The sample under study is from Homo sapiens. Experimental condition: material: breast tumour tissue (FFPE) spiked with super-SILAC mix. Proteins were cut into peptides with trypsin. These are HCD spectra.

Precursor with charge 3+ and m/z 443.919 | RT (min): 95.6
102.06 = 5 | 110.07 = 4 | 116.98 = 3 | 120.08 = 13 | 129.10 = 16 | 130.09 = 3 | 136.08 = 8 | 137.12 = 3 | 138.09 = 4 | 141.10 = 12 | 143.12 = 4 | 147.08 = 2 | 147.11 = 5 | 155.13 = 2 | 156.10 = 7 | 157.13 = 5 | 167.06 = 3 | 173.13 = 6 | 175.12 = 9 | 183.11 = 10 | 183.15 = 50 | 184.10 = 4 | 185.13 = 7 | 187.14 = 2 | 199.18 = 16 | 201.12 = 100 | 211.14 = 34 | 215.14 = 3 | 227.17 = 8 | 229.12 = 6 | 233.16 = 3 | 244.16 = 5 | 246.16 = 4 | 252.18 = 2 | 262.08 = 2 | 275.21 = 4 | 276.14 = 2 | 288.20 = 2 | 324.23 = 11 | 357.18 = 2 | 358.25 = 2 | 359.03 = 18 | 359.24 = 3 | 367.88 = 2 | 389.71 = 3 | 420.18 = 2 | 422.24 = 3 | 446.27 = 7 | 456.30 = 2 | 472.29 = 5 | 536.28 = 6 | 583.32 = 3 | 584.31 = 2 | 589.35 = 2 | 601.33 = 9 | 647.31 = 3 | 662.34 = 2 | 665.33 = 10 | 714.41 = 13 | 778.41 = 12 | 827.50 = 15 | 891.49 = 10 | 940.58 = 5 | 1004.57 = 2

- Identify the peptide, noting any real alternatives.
  DLPLLIENM[Oxidation]KK - 99%

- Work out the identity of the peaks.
  147.11 (y1), 275.21 (y2), 422.24 (y3), 536.28 (y4), 665.33 (y5), 778.41 (y6), 389.71 (y6^2), 891.49 (y7), 1004.57 (y8), 367.88 (y9^3), 229.12 (b2), 129.10 (y1-18), 130.09 (y1-17), 358.25 (y3-64), 472.29 (y4-64), 601.33 (y5-64), 647.31 (y5-18), 714.41 (y6-64), 827.50 (y7-64), 940.58 (y8-64), 583.32 (b10-18^2), 201.12 (a2), 324.23 (internal LPL), 357.18 (internal IEN), 102.06 (immonium E)